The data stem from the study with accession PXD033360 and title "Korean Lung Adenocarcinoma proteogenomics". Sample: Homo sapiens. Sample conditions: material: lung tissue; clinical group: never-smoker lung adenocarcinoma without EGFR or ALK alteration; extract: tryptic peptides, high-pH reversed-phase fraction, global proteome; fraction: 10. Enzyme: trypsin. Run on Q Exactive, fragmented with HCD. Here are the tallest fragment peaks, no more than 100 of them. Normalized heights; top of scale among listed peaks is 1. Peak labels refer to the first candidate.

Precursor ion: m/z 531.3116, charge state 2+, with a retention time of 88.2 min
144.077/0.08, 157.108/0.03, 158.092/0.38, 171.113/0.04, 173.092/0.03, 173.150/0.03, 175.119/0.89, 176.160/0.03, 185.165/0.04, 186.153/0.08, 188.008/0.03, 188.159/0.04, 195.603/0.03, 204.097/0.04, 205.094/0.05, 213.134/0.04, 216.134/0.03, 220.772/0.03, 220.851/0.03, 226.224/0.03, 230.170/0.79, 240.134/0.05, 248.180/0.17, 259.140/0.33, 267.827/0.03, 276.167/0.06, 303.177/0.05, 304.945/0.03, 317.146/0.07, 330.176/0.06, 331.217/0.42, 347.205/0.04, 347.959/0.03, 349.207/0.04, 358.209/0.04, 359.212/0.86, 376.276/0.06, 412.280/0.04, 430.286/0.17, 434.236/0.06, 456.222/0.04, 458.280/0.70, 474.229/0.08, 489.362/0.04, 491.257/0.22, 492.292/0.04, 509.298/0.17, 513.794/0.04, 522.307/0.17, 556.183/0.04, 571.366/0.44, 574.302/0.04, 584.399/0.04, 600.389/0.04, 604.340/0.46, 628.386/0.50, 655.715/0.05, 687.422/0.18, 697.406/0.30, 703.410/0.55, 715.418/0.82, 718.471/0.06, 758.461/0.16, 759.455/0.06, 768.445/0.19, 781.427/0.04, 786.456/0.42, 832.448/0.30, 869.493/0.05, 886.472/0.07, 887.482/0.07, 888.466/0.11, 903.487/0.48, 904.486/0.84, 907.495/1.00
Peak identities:
- y(1) +R, 175.119
- y(2) +T, 276.167
- y(3) +A, 347.205
- y(4) +S, 434.236
- y(5) +G, 491.257
- y(6) +L, 604.340
- y(7) +V, 703.410
- b(1) +[TMT6plex]-E, 359.212
- b(2) +V, 458.280
- b(3) +L, 571.366
- b(4) +G, 628.386
- b(5) +S, 715.418
- b(6) +A, 786.456
- y(1)-H2O, 157.108
- y(1)-NH3, 158.092
- y(2)-NH3, 259.140
- y(3)-NH3, 330.176
- y(5)-NH3, 474.229
- b(5)-H2O, 697.406
- b(6)-H2O, 768.445
- b(7)-H2O, 869.493
- a(1), 331.217
- a(2), 430.286
- a(4), 600.389
- a(5), 687.422
- a(6), 758.461
- precursor-H2O^2, 522.307
- internal-LG, 171.113
- internal-AT, 173.092
- internal-GSAT, 317.146
- whole tag, 230.170
Hits:
#1 [TMT6plex]-EVLGSATR (very strong, 99%)
Chemical formula: C42[13C]4H81N12[15N]O15; Error: +0.6 ppm; Matched intensity: 67%; Bonds covered: 7 of 7; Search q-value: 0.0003; Protein: UDP-N-acetylhexosamine pyrophosphorylase (UAP1, Q16222); Location: 75-82; Protein's organism: Homo sapiens; Observed mass: 1060.609 Da; Order not fixed by the main ion series: none